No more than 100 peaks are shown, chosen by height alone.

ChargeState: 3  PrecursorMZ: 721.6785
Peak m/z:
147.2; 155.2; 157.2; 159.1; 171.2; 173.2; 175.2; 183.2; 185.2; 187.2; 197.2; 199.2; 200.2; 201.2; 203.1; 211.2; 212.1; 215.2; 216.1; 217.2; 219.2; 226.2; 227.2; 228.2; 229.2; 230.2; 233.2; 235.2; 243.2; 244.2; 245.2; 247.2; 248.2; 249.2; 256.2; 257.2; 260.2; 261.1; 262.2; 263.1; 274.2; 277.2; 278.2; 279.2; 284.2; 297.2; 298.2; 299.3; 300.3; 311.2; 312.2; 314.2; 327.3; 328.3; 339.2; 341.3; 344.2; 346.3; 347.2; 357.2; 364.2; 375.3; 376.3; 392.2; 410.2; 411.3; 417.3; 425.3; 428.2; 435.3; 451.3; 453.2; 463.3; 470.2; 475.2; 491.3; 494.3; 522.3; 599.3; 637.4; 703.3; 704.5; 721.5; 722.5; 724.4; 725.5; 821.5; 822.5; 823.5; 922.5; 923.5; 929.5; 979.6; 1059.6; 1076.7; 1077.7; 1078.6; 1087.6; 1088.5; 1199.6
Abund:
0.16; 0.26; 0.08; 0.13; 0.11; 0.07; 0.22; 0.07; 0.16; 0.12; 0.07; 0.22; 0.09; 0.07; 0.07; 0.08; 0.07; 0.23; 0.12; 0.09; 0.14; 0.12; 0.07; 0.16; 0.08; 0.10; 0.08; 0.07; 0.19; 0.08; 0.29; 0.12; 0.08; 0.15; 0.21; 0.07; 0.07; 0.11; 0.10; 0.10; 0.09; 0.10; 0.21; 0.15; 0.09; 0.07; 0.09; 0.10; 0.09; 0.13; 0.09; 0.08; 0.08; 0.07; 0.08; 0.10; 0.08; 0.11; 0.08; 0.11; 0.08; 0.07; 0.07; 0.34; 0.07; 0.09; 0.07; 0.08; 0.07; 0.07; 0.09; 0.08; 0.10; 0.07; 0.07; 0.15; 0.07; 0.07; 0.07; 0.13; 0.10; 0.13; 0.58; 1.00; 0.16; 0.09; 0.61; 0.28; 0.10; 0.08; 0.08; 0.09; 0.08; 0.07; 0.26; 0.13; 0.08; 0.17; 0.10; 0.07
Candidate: KPGEGEESDGTPGTPSSVYLR, very high, 98%
Calculated mass: 2162.0128 Da | Precursor mass error: +0.4 ppm | Matched intensity: 22% | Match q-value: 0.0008 | Organism: Apis mellifera | Precursor neutral mass: 2162.014 Da | Residues whose order the peaks leave open: K1-P2, G3-G5, S8-T11, S17-V18, Y19-L20
Peak identities:
ion	m/z
y1-H2O	157.2
y1	175.2
b2	226.2
b5^2	235.2
b7^2	364.2
y3	451.3
y5	637.4
y6	724.4
y6 iso1	725.5
y7	821.5
y7 iso1	822.5
y8	922.5
b9 or b19-H2O^2	929.5
y9	979.6
y10	1076.7
y10 iso1	1077.7
b11	1087.6
b11 iso1	1088.5

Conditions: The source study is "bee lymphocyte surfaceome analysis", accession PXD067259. The analysed material came from Apis mellifera. Sample details: material: hemocytes; extract: cell-surface tryptic shaving peptides. The peptides result from digestion with trypsin. Recorded with HCD fragmentation (instrument: Orbitrap Exploris 240). Fragments were measured at unit resolution, so match them within 0.5 m/z.